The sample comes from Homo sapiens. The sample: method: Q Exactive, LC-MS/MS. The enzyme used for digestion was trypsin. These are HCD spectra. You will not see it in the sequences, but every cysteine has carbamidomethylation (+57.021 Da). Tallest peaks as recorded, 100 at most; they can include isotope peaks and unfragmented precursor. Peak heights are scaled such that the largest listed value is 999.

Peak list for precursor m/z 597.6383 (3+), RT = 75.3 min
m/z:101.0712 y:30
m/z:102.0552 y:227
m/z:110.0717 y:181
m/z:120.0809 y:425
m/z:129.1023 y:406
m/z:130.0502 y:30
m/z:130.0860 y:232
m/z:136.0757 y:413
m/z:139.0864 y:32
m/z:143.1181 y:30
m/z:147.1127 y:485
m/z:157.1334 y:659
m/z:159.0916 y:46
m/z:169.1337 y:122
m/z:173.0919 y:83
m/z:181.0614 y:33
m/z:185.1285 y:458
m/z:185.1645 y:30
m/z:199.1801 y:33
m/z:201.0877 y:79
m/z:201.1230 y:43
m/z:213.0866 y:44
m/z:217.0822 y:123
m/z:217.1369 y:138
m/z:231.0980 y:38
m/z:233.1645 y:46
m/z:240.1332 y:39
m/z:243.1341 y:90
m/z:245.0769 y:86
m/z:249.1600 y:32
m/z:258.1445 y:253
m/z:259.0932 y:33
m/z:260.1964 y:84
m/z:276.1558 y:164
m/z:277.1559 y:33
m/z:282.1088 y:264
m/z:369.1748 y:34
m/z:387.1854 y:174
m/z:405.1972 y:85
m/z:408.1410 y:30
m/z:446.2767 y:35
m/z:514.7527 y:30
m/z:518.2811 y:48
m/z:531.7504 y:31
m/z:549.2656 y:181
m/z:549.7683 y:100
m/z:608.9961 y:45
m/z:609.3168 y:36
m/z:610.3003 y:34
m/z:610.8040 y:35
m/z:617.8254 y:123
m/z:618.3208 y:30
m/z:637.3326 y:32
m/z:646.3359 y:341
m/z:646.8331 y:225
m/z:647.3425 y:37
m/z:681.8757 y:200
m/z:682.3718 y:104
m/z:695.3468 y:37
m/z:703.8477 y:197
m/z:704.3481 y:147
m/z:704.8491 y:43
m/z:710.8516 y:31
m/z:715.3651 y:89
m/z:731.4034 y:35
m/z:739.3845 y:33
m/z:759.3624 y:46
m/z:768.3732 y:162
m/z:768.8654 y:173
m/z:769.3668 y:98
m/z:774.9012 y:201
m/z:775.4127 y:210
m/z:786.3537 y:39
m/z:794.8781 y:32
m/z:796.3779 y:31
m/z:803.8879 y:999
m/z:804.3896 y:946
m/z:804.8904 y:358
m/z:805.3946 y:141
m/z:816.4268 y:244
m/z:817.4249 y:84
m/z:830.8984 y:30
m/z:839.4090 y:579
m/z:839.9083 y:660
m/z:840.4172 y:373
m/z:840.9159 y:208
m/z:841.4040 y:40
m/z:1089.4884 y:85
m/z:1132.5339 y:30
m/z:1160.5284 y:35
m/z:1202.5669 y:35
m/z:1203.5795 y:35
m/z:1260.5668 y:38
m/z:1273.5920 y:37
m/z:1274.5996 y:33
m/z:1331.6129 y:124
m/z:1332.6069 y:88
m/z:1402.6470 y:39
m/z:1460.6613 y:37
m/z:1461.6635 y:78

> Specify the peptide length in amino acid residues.
Its length is 16 residues.

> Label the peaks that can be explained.
* 803.89 = y14++
* 804.39 = y14++ iso1
* 839.91 = y15++ iso1
* 157.13 = a2
* 839.41 = y15++
* 147.11 = y1
* 185.13 = b2
* 129.10 = y1-H2O
* 840.42 = y15++ iso2
* 804.89 = y14++ iso2
* 646.34 = y11++
* 258.14 = y2-H2O
* 130.09 = y1-NH3
* 102.06 = immonium E
* 646.83 = y11++ iso1
* 840.92 = y15++ iso3
* 703.85 = y12++
* 387.19 = y3-H2O
* 276.16 = y2
* 768.37 = y13++
* 704.35 = y12++ iso1
* 805.39 = y14++ iso3
* 217.08 = ED-CO internal
* 617.83 = y10++
* 243.13 = LE internal
* 245.08 = ED internal
* 405.20 = y3
* 173.09 = AE-CO internal
* 201.09 = AE internal
* 518.28 = y4
* 759.36 = y13-H2O++
* 159.09 = immonium W
* 704.85 = y12++ iso2
* 201.12 = SL internal
* 231.10 = EE-CO internal
* 609.32 = y10-NH3++
* 1160.53 = b11
* 259.09 = EE internal
* 637.33 = y11-H2O++
* 794.88 = y14-H2O++
* 1132.53 = a11
* 830.90 = y15-NH3++

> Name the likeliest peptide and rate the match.
LAAEDGWRSSSLLEEK - confident

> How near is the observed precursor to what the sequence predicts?
Compared with the calculated m/z (597.6355), the error amounts to +4.7 ppm.

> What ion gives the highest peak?
m/z 803.8879 represents y14++, namely the last 14 residues (AEDGWRSSSLLEEK), charge 2+.

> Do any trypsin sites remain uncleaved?
1 in total, after R8.